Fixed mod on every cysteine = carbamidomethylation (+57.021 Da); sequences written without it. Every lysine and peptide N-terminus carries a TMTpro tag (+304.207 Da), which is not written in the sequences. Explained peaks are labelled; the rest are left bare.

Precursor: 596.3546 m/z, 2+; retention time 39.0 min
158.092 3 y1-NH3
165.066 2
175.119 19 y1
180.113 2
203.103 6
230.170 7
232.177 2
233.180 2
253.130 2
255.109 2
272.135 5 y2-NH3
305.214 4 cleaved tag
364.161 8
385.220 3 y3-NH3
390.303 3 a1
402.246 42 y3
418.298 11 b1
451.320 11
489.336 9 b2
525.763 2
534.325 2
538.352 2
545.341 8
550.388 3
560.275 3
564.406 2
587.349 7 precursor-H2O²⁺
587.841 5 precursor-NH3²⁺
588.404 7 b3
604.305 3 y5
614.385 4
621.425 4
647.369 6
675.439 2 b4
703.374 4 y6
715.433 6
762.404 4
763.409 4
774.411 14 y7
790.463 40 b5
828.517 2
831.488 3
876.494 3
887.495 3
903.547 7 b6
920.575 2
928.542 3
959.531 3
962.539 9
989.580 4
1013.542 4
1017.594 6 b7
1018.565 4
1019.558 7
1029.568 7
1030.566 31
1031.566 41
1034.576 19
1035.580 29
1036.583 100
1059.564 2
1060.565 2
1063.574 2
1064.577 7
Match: LAVSDLNR [secure]
PTMs: only the fixed ones; Elemental formula: C45[13C]7H91N13[15N]2O16; Calculated mass: 1190.6944 Da; Precursor mass error: +0.2 ppm; Backbone bonds with an ion: 7 of 7; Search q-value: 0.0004; Observed mass: 1190.695 Da

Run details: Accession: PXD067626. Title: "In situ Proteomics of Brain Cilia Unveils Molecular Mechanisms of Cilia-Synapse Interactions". The sample material stems from Mus musculus. The sample: extract: streptavidin-enriched biotinylated proteins; fraction: fraction 5. Digestion protease: trypsin. Which fragmentation method? HCD.